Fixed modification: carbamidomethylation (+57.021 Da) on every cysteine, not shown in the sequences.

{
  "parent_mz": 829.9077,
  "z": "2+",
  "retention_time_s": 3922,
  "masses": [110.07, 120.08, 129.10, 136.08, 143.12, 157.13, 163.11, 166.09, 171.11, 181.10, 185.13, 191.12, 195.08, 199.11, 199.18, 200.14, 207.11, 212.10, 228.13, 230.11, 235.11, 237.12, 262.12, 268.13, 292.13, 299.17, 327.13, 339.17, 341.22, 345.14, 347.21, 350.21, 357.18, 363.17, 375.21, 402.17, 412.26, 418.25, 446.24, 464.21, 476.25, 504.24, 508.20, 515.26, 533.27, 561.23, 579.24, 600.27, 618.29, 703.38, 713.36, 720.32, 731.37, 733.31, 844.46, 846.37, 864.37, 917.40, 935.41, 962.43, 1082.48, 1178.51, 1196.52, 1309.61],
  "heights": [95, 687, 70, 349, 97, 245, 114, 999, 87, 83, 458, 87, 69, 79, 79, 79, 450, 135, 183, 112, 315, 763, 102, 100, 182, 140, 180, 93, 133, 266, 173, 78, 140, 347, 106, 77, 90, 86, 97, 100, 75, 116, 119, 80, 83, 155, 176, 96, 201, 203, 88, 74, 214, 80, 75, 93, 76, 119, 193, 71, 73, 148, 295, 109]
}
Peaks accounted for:
y1: 166.09
y2: 237.12
y3: 350.21
b2: 235.11
b3: 363.17
b4: 464.21
b5: 579.24
b8: 864.37
b9: 935.41
b10: 1082.48
b12: 1196.52
b13: 1309.61
b5-H2O: 561.23
b9-H2O: 917.40
b12-H2O: 1178.51
a2: 207.11
internal GI-CO: 143.12
internal IA-CO: 157.13
internal GI: 171.11
internal PT-H2O: 181.10
internal IA: 185.13
internal PT: 199.11
internal QT-H2O: 212.10
internal GGI: 228.13
internal QT: 230.11
internal FGG: 262.12
internal YQ: 292.13
internal QTD-H2O: 327.13
internal GGII: 341.22
internal QTD: 345.14
internal PTSA: 357.18
internal PTSAF: 504.24
internal YQTD: 508.20
imm. F: 120.08
imm. Y: 136.08
Rank 1: AYQTDPTSAFGGIIAF
Match probability: 0.99
Modified residues: none | Elemental formula: C77H111N17O24 | Calculated mass: 1657.7988 Da | Mass error: +1.2 ppm | Backbone bonds with an ion: 11 of 15 | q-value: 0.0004 | Observed mass: 1657.801 Da

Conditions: Enzyme: trypsin. The spectra come from Q Exactive, and fragmentation was by HCD.